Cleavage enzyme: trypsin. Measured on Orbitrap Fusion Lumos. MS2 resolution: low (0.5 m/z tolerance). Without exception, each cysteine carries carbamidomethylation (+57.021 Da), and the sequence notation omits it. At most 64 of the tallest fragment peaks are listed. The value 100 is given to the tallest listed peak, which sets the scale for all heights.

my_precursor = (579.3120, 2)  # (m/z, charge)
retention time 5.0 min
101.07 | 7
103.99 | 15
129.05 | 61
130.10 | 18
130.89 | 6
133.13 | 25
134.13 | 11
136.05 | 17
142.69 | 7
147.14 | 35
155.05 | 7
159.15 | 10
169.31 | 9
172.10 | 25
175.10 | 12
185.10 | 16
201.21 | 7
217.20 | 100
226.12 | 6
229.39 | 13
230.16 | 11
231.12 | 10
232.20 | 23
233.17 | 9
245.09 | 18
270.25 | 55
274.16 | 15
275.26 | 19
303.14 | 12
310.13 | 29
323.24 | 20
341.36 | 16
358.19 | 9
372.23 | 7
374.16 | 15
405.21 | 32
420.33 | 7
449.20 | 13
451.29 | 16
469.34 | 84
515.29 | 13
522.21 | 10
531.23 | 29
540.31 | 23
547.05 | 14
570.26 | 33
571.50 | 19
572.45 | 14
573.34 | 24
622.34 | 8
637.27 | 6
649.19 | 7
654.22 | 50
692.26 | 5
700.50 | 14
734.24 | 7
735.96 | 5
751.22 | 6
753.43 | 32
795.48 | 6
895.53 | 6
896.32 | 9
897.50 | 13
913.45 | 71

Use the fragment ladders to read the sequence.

For precursor m/z 579.3120 and charge 2+: neutral mass 1156.609 Da.

We read the y series from the C-terminus, starting from water plus a proton (19.018):
y1 147.14: +128.12 = K/Q
y2 275.26: +128.12 = K/Q
y3 372.23: +96.97 = P
y4 469.34: +97.11 = P
y5 540.31: +70.97 = A
y6 654.22: +113.91 = N
y7 753.43: +99.21 = V
y8 913.45: +160.02 = C(+57.02)
MH+ exceeds the last y ion by 244.17, corresponding to possibly D + E, or F + P, or L/I + M, or M(+15.99) + P

b series, read from the N-terminus, beginning at a proton (1.007):
b2 245.09: +244.08 = possibly D + E, or F + P, or L/I + M, or M(+15.99) + P
b3 405.21: +160.12 = C(+57.02)

Sequence with mass gaps: [244.08 Da]CVNAPP(K/Q)(K/Q).

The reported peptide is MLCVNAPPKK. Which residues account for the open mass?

- ML: calculated 244.125, observed 244.08
Whole peptide: calculated 1156.610 Da, measured 1156.609.

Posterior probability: 0.99
Assigned peaks:
a2+: 217.20
y4+: 469.34
y8+: 913.45
y1-H2O+: 129.05
y6+: 654.22
y1+: 147.14
precursor-H2O++: 570.26
b3+: 405.21
y7+: 753.43
y5+: 540.31
y2+: 275.26
b2+: 245.09
y4-H2O+: 451.29
y3+: 372.23
y6-NH3+: 637.27
y8-H2O+: 895.53